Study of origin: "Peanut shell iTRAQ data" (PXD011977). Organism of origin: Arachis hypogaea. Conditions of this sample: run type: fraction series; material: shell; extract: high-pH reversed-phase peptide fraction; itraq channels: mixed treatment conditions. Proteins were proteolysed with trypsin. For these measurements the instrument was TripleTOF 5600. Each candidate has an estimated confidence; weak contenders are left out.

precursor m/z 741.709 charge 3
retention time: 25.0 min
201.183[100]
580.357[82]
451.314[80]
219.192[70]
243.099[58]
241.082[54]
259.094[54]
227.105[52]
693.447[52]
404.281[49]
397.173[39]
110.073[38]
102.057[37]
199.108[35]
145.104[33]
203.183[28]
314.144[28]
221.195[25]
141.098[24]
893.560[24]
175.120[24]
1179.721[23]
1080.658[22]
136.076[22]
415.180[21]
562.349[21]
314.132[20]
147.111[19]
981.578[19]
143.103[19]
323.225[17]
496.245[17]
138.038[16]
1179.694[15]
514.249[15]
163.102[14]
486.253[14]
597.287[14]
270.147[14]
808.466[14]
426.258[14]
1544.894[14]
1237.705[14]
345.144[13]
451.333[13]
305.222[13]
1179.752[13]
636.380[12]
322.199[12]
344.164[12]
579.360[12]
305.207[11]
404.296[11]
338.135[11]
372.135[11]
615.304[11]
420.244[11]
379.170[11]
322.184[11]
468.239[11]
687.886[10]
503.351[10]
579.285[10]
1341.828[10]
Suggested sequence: [Acetyl]-AEEPESTVTSQESLIEK[iTRAQ8plex]
Certainty: 0.90
PTMs: acetylation on the N-terminus and an iTRAQ 8-plex tag on K17 | Chemical formula: C87[13C]7H155N22[15N]O38 | Calculated monoisotopic mass: 2222.1109 Da | Bonds covered: 7 of 16 | Source protein: Reticulon-like protein (Ahy_A02g009842, A0A445EI82) | Location: 2-18 | Neutral mass: 2222.105 Da | Order taken from the database: A1-E2, P4-T9, S10-E12, S13-L14
Fragment matches:
* 243.099 = b2
* 314.132 = internal PES
* 372.135 = b3
* 415.180 = internal PEST
* 451.314 = y1
* 514.249 = internal PESTV
* 562.349 = y2-H2O
* 580.357 = y2
* 693.447 = y3
* 893.560 = y5
* 1237.705 = y8